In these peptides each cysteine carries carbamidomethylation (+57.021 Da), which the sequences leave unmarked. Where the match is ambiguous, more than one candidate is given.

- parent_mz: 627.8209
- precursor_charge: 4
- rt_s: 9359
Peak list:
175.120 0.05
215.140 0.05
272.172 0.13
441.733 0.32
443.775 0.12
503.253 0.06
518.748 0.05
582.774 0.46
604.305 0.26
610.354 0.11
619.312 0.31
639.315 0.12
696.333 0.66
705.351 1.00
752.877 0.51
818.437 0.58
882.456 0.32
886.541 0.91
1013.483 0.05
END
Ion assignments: y1 = 175.120, internal LT = 215.140, y4 = 503.253, b9²⁺ = 518.748, b10²⁺ = 582.774, y5 = 604.305, b11²⁺ = 639.315, b12²⁺ = 696.333, y6 = 705.351, b13²⁺ = 752.877, y7 = 818.437
First choice: VRHGVDEDQQLNLWLTTDNVR
Match confidence: secure, 99%
PTMs: none
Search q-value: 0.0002
Observed mass: 2507.254 Da

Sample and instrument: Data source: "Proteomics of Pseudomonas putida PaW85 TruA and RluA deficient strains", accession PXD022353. Sample: Pseudomonas putida KT2440. Sample conditions: strain: PaW85 (KT2440 isogenic); material: whole cells; genotype: rluA deletion; medium: M9 glucose + casamino acids; time: mid-log phase. Cleaved with trypsin. Instrument for these spectra: LTQ Orbitrap XL.